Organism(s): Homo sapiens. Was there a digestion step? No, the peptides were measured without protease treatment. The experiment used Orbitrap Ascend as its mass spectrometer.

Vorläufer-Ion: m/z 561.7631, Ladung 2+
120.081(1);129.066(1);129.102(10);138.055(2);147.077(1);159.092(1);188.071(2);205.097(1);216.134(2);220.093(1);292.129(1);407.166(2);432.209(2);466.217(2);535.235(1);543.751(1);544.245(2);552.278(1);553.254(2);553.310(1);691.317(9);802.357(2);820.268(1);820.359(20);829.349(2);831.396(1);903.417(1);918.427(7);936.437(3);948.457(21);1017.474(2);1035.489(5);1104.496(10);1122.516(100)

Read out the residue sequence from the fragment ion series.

Neutral precursor mass: 1121.512 Da, from m/z 561.7631 at charge 2+.

y series, read from the C-terminus, beginning at water plus a proton (19.018):
y1 205.097: +186.079 = W
y2 292.129: +87.032 = S
y 691.317: +399.188 = an unread stretch
y 820.359: +129.042 = E
y 948.457: +128.098 = K
y 1035.489: +87.032 = S
Last y ion to MH+: 87.03 = S

In the b series, reading runs from the N-terminus and begins at a proton (1.007):
b 432.209: +431.202 = an unread stretch
b 831.396: +399.187 = an unread stretch
b 918.427: +87.031 = S
Taking water and the last b ion from MH+ leaves 186.08 = W

From these steps alone: SSKE(399.187 Da)SW.

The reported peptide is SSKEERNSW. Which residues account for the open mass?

The gap of 399.187 is ERN, calculated 399.187.
Calculated mass 1121.510 Da; observed 1121.512 Da.

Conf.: very high, 99%
Ion assignments:
prec 1122.516
y7 948.457
y6 820.359
y5 691.317
b8 918.427
y8 1035.489
prec-NH3++ 553.254
y7-NH3++ 466.217
y8-H2O 1017.474
b4 432.209
a2 147.077
b7 831.396
y1 205.097
immonium W 159.092
y2 292.129